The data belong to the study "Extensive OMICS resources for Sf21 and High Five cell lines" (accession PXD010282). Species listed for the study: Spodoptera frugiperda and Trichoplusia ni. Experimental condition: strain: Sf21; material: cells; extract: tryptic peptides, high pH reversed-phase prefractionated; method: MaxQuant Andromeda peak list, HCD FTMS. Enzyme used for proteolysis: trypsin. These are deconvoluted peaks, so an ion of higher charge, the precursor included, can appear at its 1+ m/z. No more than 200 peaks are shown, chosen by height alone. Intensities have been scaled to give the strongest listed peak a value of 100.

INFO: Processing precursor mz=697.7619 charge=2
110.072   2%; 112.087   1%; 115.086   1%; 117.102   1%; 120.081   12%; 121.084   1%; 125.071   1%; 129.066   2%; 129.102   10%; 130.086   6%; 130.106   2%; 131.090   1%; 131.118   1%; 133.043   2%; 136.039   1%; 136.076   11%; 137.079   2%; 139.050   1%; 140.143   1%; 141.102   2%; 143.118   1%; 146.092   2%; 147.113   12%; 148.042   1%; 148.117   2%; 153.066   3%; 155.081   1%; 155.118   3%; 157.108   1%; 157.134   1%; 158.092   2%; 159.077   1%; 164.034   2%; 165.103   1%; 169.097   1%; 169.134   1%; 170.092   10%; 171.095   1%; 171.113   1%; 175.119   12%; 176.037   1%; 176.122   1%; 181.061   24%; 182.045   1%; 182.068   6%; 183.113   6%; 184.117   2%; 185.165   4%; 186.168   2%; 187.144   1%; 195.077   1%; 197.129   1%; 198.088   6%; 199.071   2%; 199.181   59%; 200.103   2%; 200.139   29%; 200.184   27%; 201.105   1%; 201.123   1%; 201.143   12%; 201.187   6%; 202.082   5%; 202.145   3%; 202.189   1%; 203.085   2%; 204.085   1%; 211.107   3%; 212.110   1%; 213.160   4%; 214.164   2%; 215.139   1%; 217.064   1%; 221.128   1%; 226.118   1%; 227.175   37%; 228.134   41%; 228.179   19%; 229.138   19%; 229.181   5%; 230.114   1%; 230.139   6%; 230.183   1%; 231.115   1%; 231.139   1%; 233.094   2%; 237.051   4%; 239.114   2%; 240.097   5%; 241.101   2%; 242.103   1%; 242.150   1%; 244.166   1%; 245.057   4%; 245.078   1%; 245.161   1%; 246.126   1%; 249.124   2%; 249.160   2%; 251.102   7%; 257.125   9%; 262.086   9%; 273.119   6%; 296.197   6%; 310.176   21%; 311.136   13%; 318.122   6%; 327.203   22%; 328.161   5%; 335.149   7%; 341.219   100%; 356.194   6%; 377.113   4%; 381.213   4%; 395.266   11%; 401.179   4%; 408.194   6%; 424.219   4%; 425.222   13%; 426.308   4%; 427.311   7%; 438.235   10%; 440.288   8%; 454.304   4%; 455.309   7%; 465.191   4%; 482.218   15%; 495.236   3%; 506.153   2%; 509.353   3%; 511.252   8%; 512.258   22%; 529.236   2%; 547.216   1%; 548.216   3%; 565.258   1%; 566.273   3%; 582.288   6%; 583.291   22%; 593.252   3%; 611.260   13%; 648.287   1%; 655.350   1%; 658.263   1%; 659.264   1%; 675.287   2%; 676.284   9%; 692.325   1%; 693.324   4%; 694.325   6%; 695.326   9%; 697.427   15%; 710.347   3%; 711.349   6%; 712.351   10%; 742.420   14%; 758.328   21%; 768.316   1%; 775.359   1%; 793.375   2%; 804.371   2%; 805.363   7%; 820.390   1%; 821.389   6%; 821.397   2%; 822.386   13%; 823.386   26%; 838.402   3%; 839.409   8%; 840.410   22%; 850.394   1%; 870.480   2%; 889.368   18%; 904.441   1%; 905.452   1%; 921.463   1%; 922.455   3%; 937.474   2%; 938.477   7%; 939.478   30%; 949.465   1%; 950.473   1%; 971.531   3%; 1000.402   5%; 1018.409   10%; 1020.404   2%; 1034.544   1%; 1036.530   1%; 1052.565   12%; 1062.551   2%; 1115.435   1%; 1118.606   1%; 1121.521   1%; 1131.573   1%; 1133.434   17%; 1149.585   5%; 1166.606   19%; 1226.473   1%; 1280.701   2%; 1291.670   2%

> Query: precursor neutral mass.
1393.509 Da, obtained as 2 × (m/z − 1.00728).

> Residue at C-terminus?
Arginine, R.

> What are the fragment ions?
112.09 immonium R-NH3; 120.08 immonium F; 121.08 immonium F 13C; 133.04 immonium C(cam); 157.11 y1-H2O; 158.09 y1-NH3; 175.12 y1; 176.12 y1 13C; 198.09 b2-CH4SO; 245.06 b2-NH3; 262.09 b2; 318.12 y2-NH3; 335.15 y2; 377.11 b3; 465.19 y3-NH3; 482.22 y3; 506.15 b4; 593.25 y4-H2O; 611.26 y4; 758.33 y5; 889.37 y6; 1000.40 y7-H2O; 1018.41 y7; 1115.44 y8-H2O; 1133.43 y8

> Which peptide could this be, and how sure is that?
NM[Oxidation]DEMFEFC[Carbamidomethyl]R (0.99)

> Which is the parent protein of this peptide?
Protein disulfide-isomerase A5 isoform X1 (LOC118263327, A0A9R0EGA2, Spodoptera frugiperda), residues 625 to 634.

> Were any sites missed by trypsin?
There are none.

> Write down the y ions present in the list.
y1, y2, y3, y4, y5, y6, y7 and y8.